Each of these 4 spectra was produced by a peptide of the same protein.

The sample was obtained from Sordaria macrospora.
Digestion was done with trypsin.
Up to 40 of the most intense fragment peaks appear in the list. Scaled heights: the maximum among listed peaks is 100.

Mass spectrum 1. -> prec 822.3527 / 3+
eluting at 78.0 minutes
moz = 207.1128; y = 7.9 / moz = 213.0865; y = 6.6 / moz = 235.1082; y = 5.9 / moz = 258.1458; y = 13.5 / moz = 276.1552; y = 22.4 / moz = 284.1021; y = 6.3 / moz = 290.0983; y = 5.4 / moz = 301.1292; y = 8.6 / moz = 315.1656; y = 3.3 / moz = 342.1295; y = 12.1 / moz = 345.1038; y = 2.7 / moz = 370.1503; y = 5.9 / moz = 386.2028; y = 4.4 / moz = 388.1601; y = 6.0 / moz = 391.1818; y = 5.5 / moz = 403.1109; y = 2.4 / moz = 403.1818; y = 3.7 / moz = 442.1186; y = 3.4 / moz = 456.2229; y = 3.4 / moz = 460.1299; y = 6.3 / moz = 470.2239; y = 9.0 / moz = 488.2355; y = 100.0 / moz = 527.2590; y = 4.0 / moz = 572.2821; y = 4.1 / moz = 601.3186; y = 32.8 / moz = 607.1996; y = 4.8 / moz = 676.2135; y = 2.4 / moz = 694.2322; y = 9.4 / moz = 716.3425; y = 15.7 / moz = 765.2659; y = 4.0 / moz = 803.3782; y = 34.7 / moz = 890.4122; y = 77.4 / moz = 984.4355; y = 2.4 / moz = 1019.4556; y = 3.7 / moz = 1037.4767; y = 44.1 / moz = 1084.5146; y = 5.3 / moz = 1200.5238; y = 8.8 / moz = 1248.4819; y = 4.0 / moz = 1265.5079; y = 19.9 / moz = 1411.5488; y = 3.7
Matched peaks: y4 = 488.2355; y8 = 890.4122; y9 = 1037.4767; y7 = 803.3782; y5 = 601.3186; y2 = 276.1552; b12 = 1265.5079; y6 = 716.3425; y2-18 = 258.1458; internal PDE = 342.1295; y4-18 = 470.2239; b2 = 301.1292; internal SF-28 = 207.1128; internal PD = 213.0865; b2-17 = 284.1021; b3 = 388.1601; internal SF = 235.1082; b3-18 = 370.1503; y3 = 391.1818; internal SSD = 290.0983; internal NSLA = 386.2028; b5 = 572.2821; b12-17 = 1248.4819; internal SSDL = 403.1818; b13-17 = 1411.5488; internal NSL = 315.1656; internal GGDD = 345.1038; internal GDDD = 403.1109
Peptide: WNSLASFGGDDDYFSSDLPDEK, probability 99%

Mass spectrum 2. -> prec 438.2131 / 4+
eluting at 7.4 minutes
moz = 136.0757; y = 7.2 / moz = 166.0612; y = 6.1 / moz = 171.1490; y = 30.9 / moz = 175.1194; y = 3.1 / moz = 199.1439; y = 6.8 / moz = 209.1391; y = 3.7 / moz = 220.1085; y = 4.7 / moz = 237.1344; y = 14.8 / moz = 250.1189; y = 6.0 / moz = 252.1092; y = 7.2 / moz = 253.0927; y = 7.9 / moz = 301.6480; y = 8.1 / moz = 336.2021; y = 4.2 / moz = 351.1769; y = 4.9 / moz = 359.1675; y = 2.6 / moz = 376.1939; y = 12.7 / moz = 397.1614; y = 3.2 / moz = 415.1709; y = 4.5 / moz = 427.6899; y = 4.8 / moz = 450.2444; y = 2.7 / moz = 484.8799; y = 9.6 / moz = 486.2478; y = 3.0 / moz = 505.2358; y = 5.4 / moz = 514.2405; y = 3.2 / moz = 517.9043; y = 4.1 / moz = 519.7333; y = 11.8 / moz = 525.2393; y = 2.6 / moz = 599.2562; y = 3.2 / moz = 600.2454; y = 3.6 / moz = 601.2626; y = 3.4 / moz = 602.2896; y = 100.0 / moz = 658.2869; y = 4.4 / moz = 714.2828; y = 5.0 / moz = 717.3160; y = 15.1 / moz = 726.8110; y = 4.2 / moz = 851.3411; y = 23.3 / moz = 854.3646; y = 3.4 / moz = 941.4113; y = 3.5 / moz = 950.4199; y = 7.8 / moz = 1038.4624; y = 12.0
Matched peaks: y5 = 602.2896; a2 = 171.1490; y6 = 717.3160; internal VH = 237.1344; y3 = 376.1939; y9 = 1038.4624; y9^2+ = 519.7333; y12^3+ = 484.8799; y5^2+ = 301.6480; internal HD = 253.0927; Y immonium = 136.0757; internal HN = 252.1092; b2 = 199.1439; y4 = 505.2358; internal VHN = 351.1769; y7^2+ = 427.6899; internal HNY = 415.1709; y11^2+ = 658.2869; internal VVH = 336.2021; y12^2+ = 726.8110; y13^3+ = 517.9043; internal VH-28 = 209.1391; y8 = 941.4113; y10^2+ = 601.2626; y7 = 854.3646; internal VHNY = 514.2405; y1 = 175.1194; internal VVHN = 450.2444
Peptide: VVVHNYPSHDPESNR, probability 99%

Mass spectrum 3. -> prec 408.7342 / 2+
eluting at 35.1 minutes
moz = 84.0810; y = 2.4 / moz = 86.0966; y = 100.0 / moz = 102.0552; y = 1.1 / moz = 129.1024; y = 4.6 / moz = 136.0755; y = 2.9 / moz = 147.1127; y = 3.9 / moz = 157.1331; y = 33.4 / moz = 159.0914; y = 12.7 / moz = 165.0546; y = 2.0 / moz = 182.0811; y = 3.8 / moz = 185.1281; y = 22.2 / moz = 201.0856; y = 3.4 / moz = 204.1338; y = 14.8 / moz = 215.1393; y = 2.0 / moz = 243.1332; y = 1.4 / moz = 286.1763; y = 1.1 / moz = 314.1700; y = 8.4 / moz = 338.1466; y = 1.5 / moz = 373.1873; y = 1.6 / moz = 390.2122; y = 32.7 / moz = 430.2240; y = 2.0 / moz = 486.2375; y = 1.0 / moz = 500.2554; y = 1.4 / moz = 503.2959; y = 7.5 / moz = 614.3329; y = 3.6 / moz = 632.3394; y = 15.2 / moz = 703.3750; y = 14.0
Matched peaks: L/I immonium = 86.0966; a2 = 157.1331; y3 = 390.2122; b2 = 185.1281; y5 = 632.3394; y2 = 204.1338; y6 = 703.3750; W immonium = 159.0914; b3 = 314.1700; y4 = 503.2959; y1-18 = 129.1024; y1 = 147.1127; y5-18 = 614.3329; internal AE = 201.0856; K-17 immonium = 84.0810; internal EI-28 = 215.1393; y3-17 = 373.1873; internal EI = 243.1332; a3 = 286.1763; E immonium = 102.0552
Peptide: LAEIWGK, probability 99%

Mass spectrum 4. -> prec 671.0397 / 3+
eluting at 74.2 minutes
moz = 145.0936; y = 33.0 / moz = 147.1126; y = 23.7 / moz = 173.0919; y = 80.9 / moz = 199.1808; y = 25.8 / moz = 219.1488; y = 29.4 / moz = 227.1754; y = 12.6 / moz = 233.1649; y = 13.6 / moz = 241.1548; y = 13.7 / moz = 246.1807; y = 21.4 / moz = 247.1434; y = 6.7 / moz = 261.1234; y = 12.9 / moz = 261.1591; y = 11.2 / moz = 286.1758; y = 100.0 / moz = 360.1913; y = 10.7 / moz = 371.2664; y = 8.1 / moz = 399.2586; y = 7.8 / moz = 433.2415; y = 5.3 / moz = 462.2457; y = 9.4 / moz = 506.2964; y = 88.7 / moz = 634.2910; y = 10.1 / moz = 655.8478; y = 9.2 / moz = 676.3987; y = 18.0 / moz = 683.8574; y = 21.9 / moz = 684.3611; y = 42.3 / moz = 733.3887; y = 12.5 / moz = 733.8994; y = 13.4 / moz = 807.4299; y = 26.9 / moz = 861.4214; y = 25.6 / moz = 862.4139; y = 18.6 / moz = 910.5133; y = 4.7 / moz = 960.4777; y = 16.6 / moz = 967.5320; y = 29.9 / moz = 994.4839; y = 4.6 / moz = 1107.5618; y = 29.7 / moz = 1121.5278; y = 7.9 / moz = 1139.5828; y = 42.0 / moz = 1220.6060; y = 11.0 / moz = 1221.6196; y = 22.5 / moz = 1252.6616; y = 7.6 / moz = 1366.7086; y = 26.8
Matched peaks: b3 = 286.1758; y4 = 506.2964; b2 = 173.0919; y11 = 1139.5828; y9 = 967.5320; internal FV-28 = 219.1488; y14 = 1366.7086; internal LI-28 = 199.1808; y1 = 147.1126; y14^2+ = 683.8574; y2 = 246.1807; y6 = 676.3987; internal IF-28 = 233.1649; internal PY = 261.1234; internal LI = 227.1754; y15^2+ = 733.3887; internal IF = 261.1591; internal PYV = 360.1913; a4 = 371.2664; b4 = 399.2586; y12 = 1252.6616; internal FV = 247.1434; y8 = 910.5133
Peptide: TALIFVGGLGDGPHGIPYVK, probability 99%

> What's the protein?
DUF1749-domain-containing protein (SMACR_12611, A0A8S8ZPE4).

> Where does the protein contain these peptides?
VVVHNYPSHDPESNR (14-28), TALIFVGGLGDGPHGIPYVK (43-62), WNSLASFGGDDDYFSSDLPDEK (216-237), LAEIWGK (238-244).

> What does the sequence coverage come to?
64 of the 339 residues, or 19%.